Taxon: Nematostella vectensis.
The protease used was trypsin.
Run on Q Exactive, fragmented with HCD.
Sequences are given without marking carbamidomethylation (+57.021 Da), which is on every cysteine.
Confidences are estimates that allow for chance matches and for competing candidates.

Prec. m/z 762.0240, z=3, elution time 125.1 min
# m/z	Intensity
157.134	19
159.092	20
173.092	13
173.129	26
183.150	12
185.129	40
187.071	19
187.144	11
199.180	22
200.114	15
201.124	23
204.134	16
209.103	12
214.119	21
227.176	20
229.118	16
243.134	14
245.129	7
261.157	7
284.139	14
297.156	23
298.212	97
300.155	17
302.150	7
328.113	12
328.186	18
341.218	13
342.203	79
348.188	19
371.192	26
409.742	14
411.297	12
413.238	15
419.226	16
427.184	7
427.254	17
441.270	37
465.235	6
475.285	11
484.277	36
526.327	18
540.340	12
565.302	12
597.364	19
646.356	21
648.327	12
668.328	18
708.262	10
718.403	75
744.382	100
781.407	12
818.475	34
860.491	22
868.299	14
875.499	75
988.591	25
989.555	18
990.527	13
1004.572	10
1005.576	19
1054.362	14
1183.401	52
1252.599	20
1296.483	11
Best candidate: TPYCDACGEEILGPFVSAIGK (90%)
Theoretical neutral mass: 2283.0552 Da
Precursor error: -2.2 ppm
Matched intensity: 19%
Protein match: LIM domain-binding protein 3 (ldb3, I2G9D3)
Position in protein: 413-433
Species: Nematostella vectensis
Fragment matches: 204.13 -> y2; 409.74 -> y8++; 475.29 -> y5; 708.26 -> b6; 818.48 -> y8; 868.30 -> b7; 875.50 -> y9; 988.59 -> y10; 1054.36 -> b9; 1183.40 -> b10; 1296.48 -> b11